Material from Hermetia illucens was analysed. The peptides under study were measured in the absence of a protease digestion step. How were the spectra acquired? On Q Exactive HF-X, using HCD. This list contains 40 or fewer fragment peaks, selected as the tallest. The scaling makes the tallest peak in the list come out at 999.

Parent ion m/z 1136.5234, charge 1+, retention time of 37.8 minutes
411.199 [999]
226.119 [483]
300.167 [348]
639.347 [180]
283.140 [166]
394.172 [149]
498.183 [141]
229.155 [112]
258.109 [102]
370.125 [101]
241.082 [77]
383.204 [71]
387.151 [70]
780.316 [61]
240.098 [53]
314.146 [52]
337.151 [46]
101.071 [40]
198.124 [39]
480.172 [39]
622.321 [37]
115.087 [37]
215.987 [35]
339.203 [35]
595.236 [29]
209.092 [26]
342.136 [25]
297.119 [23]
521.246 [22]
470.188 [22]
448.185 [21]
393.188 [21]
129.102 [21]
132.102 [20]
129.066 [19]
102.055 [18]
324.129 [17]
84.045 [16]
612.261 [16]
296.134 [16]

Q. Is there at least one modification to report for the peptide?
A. Yes, record cyclisation to pyroglutamate on the N-terminus.

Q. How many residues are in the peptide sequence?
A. Length: 10 residues.

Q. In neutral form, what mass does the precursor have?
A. The m/z less the proton mass (1.00728), all multiplied by 1, is 1135.516 Da.

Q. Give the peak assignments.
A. 84.045 -> a1, 101.071 -> imm Q, 102.055 -> imm E, 132.102 -> y1, 229.155 -> y2, 241.082 -> b2, 283.140 -> int. PQG, 314.146 -> int. QGQ, 339.203 -> y3-18, 370.125 -> b3, 387.151 -> int. EEQ, 411.199 -> int. QPQG, 470.188 -> a4, 498.183 -> b4, 595.236 -> b5, 622.321 -> y6-17, 639.347 -> y6, 780.316 -> b7

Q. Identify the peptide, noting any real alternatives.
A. (pyro)-QEEQPQGQPI [near certain]